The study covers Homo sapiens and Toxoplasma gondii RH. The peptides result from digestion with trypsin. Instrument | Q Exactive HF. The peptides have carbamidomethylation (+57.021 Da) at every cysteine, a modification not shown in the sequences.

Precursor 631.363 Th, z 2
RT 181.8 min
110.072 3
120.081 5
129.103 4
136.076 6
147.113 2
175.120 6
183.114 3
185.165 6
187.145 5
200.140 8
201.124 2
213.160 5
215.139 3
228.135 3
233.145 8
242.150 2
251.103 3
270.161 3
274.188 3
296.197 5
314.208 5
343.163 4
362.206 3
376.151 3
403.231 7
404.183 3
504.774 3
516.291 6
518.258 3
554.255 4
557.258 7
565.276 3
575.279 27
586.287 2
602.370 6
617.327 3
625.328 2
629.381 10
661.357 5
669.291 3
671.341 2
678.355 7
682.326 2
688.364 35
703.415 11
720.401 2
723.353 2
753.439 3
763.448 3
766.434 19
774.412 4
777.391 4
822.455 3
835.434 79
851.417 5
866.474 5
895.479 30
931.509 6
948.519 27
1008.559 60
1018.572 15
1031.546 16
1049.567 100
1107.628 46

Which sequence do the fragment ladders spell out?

Precursor record: m/z 631.363 | charge 2+ | neutral mass 1260.711 Da.

y ladder, read from the C-terminal end, beginning with water plus a proton (19.018):
y1 175.120: +156.102 = R
y2 274.188: +99.068 = V
y3 403.231: +129.043 = E
y4 518.258: +115.027 = D
y5 575.279: +57.021 = G
y6 688.364: +113.085 = L/I
y7 835.434: +147.070 = F
y8 948.519: +113.085 = L/I
y9 1049.567: +101.048 = T
From the last y ion to the whole peptide (MH+): 212.15 = a gap that could be L/I + V

b-ion series, N-terminus onward, starting at 1.007 (a proton):
b2 213.160: +212.153 = a gap that could be L/I + V
b3 314.208: +101.048 = T

These steps get as far as [212.153]TLFLGDEVR, leaving the gaps open. L stands for leucine or isoleucine, which have the same mass.

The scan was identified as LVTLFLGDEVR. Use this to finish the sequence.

212.153 = LV (calculated 212.152)
Whole peptide: calculated 1260.708 Da, measured 1260.711.

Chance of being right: 99%
Annotated peaks:
y1 +R: 175.120
y2 +V: 274.188
y3 +E: 403.231
y4 +D: 518.258
y5 +G: 575.279
y6 +L: 688.364
y7 +F: 835.434
y8 +L: 948.519
y9 +T: 1049.567
b2 +LV: 213.160
b3 +T: 314.208
y6-17: 671.341
y9-18: 1031.546
b3-18: 296.197
a2: 185.165
internal VT-18: 183.114
internal TL-28: 187.145
internal VT: 201.124
internal TL: 215.139
internal TLF: 362.206
Imm-F: 120.081
Probable second peptide in the scan: NLDVDNLVIEHIQVNR, charge 3, m/z 631.01; its peaks: b2 228.135, b3 343.163, y4 516.291, b5 557.258, y6 766.434, y7 895.479, y8 1008.559, y9 1107.628